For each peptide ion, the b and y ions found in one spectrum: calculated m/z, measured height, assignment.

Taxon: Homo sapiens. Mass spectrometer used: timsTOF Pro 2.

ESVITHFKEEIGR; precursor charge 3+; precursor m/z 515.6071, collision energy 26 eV
366.206 24 y6^2+
439.740 27 y7^2+
474.267 16 y4
508.270 40 y8^2+
536.277 39 b9^2+
558.793 100 y9^2+
603.310 34 y5
615.336 99 y10^2+
664.870 26 y11^2+
667.341 9 b6
708.386 58 y12^2+
731.405 21 y6
878.473 91 y7
1015.532 21 y8
1116.580 13 y9

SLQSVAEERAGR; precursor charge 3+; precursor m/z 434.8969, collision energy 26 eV
230.143 36 y4^2+
232.140 17 y2
294.664 85 y5^2+
303.178 17 y3
329.182 42 b3
359.186 22 y6^2+
394.704 57 y7^2+
444.238 45 y8^2+
487.754 100 y9^2+
551.784 73 y10^2+
588.321 15 y5
717.364 16 y6
788.401 32 y7
887.469 14 y8
974.501 16 y9

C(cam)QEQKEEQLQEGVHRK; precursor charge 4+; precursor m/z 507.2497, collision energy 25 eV
220.640 2 y3^2+
270.174 23 y4^2+
289.096 20 b2
298.685 13 y5^2+
303.214 26 y2
337.650 11 b5^2+
363.206 30 y6^2+
418.139 11 b3
427.236 33 y7^2+
440.273 67 y3
466.693 39 b7^2+
483.778 31 y8^2+
530.722 8 b8^2+
539.341 14 y4
546.198 13 b4
547.807 16 y9^2+
587.264 21 b9^2+
596.363 100 y5
612.328 35 y10^2+
651.293 18 b10^2+
674.293 7 b5
676.849 19 y11^2+
715.814 13 b11^2+
725.405 64 y6
740.897 14 y12^2+
744.325 23 b12^2+
803.335 8 b6
804.926 20 y13^2+
853.464 33 y7
932.378 10 b7
966.548 24 y8
1060.436 4 b8
1094.607 3 y9
1223.649 12 y10
1352.692 3 y11
1487.643 5 b12

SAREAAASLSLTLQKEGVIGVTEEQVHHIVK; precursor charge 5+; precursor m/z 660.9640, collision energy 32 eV
246.181 32 y2
315.178 29 b3
472.743 5 b10^2+
496.324 59 y4
515.257 21 b5
559.801 52 y9^2+
579.809 56 b12^2+
586.294 97 b6
610.325 53 y10^2+
633.383 29 y5
657.331 100 b7
659.859 32 y11^2+
688.370 38 y12^2+
700.381 24 b14^2+
732.452 26 y6
744.363 94 b8
744.912 36 y13^2+
822.957 68 y15^2+
828.949 46 b16^2+
857.448 94 b9
857.460 18 b17^2+
860.510 10 y7
906.994 98 b18^2+
944.480 56 b10
951.526 32 y17^2+
989.553 25 y8
1015.555 37 y18^2+
1057.564 38 b11
1072.097 26 y19^2+
1118.595 26 y9
1122.621 38 y20^2+
1158.611 22 b12
1219.643 11 y10
1375.733 14 y12
1399.754 14 b14
1488.817 12 y13

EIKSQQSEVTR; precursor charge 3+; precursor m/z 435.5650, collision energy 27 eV
276.167 50 y2
375.235 51 y3
401.209 42 b7^2+
458.261 20 b4
504.278 62 y4
515.264 25 b9^2+
531.781 46 y9^2+
586.320 23 b5
588.323 17 y10^2+
591.310 100 y5
714.378 20 b6
719.368 31 y6
847.427 18 y7
934.459 27 y8

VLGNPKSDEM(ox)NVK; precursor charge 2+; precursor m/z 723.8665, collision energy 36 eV
246.181 100 y2
270.181 62 b3
507.260 64 y4
636.302 19 y5
696.404 38 b7
811.431 68 b8
838.361 41 y7
1234.573 36 y11